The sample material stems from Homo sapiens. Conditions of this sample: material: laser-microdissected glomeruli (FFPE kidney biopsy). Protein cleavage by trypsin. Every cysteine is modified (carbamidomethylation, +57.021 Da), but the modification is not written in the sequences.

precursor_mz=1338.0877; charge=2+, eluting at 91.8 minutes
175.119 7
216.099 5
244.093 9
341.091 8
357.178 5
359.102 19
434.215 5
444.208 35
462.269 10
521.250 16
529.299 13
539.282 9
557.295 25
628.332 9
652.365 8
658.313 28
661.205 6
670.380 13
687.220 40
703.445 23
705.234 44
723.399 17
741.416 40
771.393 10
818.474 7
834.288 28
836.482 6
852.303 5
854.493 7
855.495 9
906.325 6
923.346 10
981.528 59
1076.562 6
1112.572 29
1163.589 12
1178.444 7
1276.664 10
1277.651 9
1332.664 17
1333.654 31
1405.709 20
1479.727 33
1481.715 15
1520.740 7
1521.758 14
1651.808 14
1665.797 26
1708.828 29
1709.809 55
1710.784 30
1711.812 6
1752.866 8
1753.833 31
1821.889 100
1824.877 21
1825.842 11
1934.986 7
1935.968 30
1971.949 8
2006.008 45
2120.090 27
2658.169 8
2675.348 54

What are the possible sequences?
(pyro)-QSCMNTFASWFGYMPLIHSQMR
Assignment confidence: firm, 99%

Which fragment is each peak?
175.12 is y1; 434.22 is y3; 521.25 is y4; 658.31 is y5; 771.39 is y6; 981.53 is y8; 1112.57 is y9; 1332.66 is y11; 1479.73 is y12; 1665.80 is y13; 359.10 is b3; 705.23 is b6; 852.30 is b7; 923.35 is b8; 341.09 is b3-H2O; 687.22 is b6-H2O; 834.29 is b7-H2O; 906.33 is b8-NH3; 1178.44 is b10-H2O
Another precursor seems to contribute: SLQDIIAILGMDELSEEDKLTVSR (2+, m/z 1338.20): 444.21 is b4; 462.27 is y4; 557.30 is b5; 670.38 is b6; 703.45 is y6; 741.42 is b7; 818.47 is y7; 1076.56 is y9; 1163.59 is y10; 1520.74 is y13; 1821.89 is y16; 1934.99 is y17; 2006.01 is y18